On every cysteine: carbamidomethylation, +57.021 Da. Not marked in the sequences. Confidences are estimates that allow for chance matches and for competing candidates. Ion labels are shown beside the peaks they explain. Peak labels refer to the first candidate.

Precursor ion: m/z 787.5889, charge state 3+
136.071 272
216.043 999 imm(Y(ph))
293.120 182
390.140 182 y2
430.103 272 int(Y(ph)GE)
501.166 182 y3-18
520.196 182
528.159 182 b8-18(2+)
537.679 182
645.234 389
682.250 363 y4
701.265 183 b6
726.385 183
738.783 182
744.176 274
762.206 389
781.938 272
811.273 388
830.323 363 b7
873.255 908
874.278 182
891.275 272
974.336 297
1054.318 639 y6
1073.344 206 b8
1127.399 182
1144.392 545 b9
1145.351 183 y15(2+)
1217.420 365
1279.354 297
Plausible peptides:
* ASNKY(ph)GEY(ph)AYY(ph)EYEY(ph)K (55%)
* ASNKY(ph)GEY(ph)AYYEY(ph)EY(ph)K (25%)

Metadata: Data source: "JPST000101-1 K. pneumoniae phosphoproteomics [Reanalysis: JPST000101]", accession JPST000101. Sample organism: Klebsiella pneumoniae. Experimental condition: extract: phosphopeptide enrichment. Enzyme used for proteolysis: trypsin. The peptides were measured on TripleTOF 5600.